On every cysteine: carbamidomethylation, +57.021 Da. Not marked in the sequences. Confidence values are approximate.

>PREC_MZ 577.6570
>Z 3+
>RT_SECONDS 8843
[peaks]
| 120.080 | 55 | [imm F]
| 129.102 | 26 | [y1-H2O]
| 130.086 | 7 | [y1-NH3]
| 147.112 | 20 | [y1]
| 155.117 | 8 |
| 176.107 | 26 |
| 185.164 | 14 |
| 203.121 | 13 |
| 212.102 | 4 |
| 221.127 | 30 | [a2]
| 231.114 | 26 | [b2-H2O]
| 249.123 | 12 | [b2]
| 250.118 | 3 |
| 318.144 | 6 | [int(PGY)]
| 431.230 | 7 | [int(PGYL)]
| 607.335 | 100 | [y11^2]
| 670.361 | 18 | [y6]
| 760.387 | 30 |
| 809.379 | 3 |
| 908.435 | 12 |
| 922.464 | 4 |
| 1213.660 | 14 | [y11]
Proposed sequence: FTLGVPGYLIHGSNKK [90%]
Modified residues: none
Molecular formula: C81H127N21O21
Monoisotopic mass: 1729.9515 Da
Error: -1.4 ppm
Explained intensity: 73%
Precursor neutral mass: 1729.949 Da
Order not shown by the fragments: F1-T2, L3-V5, P6-I10, H11-K15

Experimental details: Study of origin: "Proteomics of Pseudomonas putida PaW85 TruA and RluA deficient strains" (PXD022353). Taxonomy: Pseudomonas putida KT2440. Recorded for this sample: strain: PaW85 (KT2440 isogenic); material: whole cells; genotype: rluA deletion; medium: M9 glucose + casamino acids; time: mid-log phase. Enzymatic digestion was performed using trypsin. The instrument used was LTQ Orbitrap XL.